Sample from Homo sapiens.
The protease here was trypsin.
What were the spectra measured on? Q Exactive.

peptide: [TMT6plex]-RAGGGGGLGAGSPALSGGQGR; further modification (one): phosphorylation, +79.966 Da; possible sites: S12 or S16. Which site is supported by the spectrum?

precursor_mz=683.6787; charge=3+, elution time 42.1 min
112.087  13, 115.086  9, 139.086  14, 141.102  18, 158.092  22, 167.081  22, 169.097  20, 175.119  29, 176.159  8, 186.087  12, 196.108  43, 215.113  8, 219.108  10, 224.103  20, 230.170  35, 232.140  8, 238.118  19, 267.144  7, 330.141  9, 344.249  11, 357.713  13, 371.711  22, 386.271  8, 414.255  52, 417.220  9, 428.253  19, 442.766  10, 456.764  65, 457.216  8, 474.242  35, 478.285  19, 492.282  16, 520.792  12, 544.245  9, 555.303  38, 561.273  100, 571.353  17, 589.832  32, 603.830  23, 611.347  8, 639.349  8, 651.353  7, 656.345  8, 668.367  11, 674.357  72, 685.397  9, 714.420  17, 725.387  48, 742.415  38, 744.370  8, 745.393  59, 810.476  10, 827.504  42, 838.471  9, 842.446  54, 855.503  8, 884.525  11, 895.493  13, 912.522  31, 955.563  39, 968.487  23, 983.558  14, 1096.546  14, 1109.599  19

With the modification on S12 there is a fit to y(6) at 561.273, y(7) at 674.357 and y(8) at 745.393; with it on S16 there is not. S12 bears the modification, and the peptide is [TMT6plex]-RAGGGGGLGAGS[Phospho]PALSGGQGR.

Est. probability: 99%
Annotated peaks: 175.119 (y(1)), 232.140 (y(2)), 417.220 (y(4)), 474.242 (y(5)), 561.273 (y(6)), 674.357 (y(7)), 745.393 (y(8)), 842.446 (y(9)), 386.271 (b(1)), 571.353 (b(4)), 685.397 (b(6)), 742.415 (b(7)), 371.711 (b(7)++), 855.503 (b(8)), 428.253 (b(8)++), 912.522 (b(9)), 456.764 (b(9)++), 983.558 (b(10)), 492.282 (b(10)++), 520.792 (b(11)++), 158.092 (y(1)-NH3), 215.113 (y(2)-NH3), 457.216 (y(5)-NH3), 544.245 (y(6)-NH3), 656.345 (y(7)-H2O), 968.487 (y(11)-H3PO4), 1096.546 (y(13)-H3PO4), 611.347 (b(5)-NH3), 668.367 (b(6)-NH3), 725.387 (b(7)-NH3), 838.471 (b(8)-NH3), 895.493 (b(9)-NH3), 1109.599 (b(12)-H3PO4), 555.303 (b(12)-H3PO4++), 603.830 (b(13)-H3PO4++), 639.349 (b(14)-H3PO4++), 714.420 (a(7)), 827.504 (a(8)), 884.525 (a(9)), 955.563 (a(10)), 141.102 (internal-PA-CO), 169.097 (internal-PA), 186.087 (internal-GQ), 330.141 (internal-SGGQ), 112.087 (immonium R-NH3), 230.170 (cleaved tag)